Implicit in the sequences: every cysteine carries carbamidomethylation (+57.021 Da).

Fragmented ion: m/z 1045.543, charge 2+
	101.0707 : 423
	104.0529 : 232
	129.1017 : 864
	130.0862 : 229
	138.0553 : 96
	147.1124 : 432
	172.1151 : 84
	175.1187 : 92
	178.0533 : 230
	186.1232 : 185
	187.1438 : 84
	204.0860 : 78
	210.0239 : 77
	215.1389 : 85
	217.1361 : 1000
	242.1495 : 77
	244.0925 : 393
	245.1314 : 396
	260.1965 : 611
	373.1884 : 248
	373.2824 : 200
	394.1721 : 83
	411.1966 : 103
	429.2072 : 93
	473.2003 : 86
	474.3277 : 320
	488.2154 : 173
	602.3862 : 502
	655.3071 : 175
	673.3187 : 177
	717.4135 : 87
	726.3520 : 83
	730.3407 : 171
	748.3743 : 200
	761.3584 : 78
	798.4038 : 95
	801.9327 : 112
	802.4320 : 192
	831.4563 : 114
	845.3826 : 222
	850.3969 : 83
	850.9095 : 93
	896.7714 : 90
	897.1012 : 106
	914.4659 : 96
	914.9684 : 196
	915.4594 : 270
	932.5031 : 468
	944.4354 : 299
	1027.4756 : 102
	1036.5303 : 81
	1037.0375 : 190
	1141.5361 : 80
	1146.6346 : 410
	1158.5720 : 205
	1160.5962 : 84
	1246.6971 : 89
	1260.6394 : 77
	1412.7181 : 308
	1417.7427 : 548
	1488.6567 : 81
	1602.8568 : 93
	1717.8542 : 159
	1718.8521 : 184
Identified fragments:
147.11 → y1 +K
260.20 → y2 +L
373.28 → y3 +I
474.33 → y4 +T
602.39 → y6 +GA
717.41 → y7 +D
831.46 → y8 +N
932.50 → y9 +T
1146.63 → y11 +TI
1417.74 → y14 +GDV
1602.86 → y16 +GK
801.93 → y16++
245.13 → b2 +MI
373.19 → b3 +Q
488.22 → b4 +D
845.38 → b8
944.44 → b9 +V
1158.57 → b11 +TI
129.10 → y1-H2O
130.09 → y1-NH3
914.47 → y18-H2O++
914.97 → y18-NH3++
1027.48 → b10-H2O
850.40 → b17-H2O++
217.14 → a2
1036.53 → precursor-H2O++
1037.04 → precursor-NH3++
186.12 → internal GK
187.14 → internal TI-CO
215.14 → internal TI
242.15 → internal IQ
244.09 → internal QD
429.21 → internal QDGK
101.07 → imm(Q)
104.05 → imm(M)
802.43 → y16++ isotope
Interpretation: MIQDGKGDVTITNDGATILK
Match probability: 99%
Close rivals: nothing close
PTMs: none
Theoretical neutral mass: 2089.0725 Da
Share of listed intensity explained: 74%
Taxon: Mus musculus
Measured neutral mass: 2089.071 Da

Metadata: Organism(s): Mus musculus. Serial centrifugation of culture supernatant, 100,000 g pellet; NP-40 lysis, DTT/iodoacetamide, two-step trypsin digestion; C18 nanoLC 220 min gradient, Q Exactive data-dependent top15 HCD. Sample details: strain: RAW264.7; material: small extracellular vesicles from maturing osteoclasts; treatment: RANKL 100 ng/mL and M-CSF 10 ng/mL; medium: alpha-MEM with 10% FBS; extract: 100,000 g pellet, tryptic digest. For digestion, trypsin was used. MS/MS acquired on Q Exactive.